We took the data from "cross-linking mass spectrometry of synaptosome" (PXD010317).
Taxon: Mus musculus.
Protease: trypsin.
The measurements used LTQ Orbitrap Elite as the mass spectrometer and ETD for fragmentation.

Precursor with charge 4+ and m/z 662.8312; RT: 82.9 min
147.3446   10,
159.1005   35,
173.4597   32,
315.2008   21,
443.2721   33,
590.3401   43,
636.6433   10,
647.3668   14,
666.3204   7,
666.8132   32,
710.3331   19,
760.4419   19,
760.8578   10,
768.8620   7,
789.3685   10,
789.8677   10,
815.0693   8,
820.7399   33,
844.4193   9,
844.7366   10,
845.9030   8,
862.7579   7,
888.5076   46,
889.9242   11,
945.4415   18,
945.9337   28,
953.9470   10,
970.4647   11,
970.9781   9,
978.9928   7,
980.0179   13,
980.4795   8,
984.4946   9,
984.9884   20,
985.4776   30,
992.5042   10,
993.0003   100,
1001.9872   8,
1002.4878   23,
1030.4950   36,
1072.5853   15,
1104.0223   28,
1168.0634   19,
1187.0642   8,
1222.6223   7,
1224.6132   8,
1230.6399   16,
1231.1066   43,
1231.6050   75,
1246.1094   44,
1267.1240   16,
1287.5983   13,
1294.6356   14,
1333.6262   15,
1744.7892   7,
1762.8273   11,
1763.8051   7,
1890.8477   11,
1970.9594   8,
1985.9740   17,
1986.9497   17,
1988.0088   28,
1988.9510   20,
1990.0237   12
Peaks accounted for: 666.3204 = y5, 159.1005 = z1 +R, 315.2008 = z2 +R, 666.8132 = z11²⁺, 710.3331 = z12²⁺ +S, 760.8578 = z13²⁺ +T, 789.3685 = z14²⁺ +G, 945.4415 = z17²⁺ +QSP, 1001.9872 = z18²⁺ +I, 1030.4950 = z19²⁺ +G, 1104.0223 = z20²⁺ +F, 820.7399 = z22³⁺ +RP, 844.4193 = z23³⁺ +A, 443.2721 = c4, 590.3401 = c5 +F, 647.3668 = c6 +G, 760.4419 = c7 +I, 888.5076 = c8 +Q, 1072.5853 = c10 +SP, 1168.0634 = c22²⁺, 1246.1094 = c23²⁺ +R, 1762.8273 = z16+H, 789.8677 = z14²⁺ 13C
Peptide: TARPFGIQSPGTSQIEQSPMM[+15.9949]GRR
ID confidence: 50%
Other possibilities: TARPFGIQSPGTSQIEQSPM[+15.9949]MGRR (45%)
The fragments leave the site open.
Protein match: Synaptopodin (Synpo, Q8CC35)
Protein's organism: Mus musculus
Observed mass: 2647.296 Da